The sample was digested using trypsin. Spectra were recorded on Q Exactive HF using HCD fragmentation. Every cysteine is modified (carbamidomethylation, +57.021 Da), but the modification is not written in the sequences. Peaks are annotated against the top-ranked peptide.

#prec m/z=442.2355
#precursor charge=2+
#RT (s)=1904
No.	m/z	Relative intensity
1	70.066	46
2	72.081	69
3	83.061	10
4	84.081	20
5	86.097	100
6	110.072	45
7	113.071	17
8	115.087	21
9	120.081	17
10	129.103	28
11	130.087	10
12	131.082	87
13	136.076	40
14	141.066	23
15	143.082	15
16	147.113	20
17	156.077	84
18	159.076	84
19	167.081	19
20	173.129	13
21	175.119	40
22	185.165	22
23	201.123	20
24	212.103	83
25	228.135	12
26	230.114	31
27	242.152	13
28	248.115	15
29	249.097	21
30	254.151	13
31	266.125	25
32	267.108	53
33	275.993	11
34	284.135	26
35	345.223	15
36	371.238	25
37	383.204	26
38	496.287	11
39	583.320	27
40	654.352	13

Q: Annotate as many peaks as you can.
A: 156.077: y(1) | 284.135: y(2) | 383.204: y(3) | 496.287: y(4) | 583.320: y(5) | 654.352: y(6) | 159.076: b(2) | 230.114: b(3) | 266.125: y(2)-H2O | 267.108: y(2)-NH3 | 141.066: b(2)-H2O | 212.103: b(3)-H2O | 131.082: a(2) | 115.087: AA-CO internal | 143.082: AA internal | 173.129: SL-CO internal | 201.123: SL internal | 228.135: VQ internal | 72.081: imm V | 86.097: imm L/I | 110.072: imm H

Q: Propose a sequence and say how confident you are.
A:
1) ASAASLVQH (almost certain, 99%)

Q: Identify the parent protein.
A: Retinal guanylyl cyclase 2 (GUCY2F, O02740, Bos taurus), residues 373 to 381 (other genes whose proteins hold it: 1).

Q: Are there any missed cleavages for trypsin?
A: Zero missed sites.

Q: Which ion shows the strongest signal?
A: You are looking at imm L/I at m/z 86.097, which corresponds to the immonium ion of leucine or isoleucine.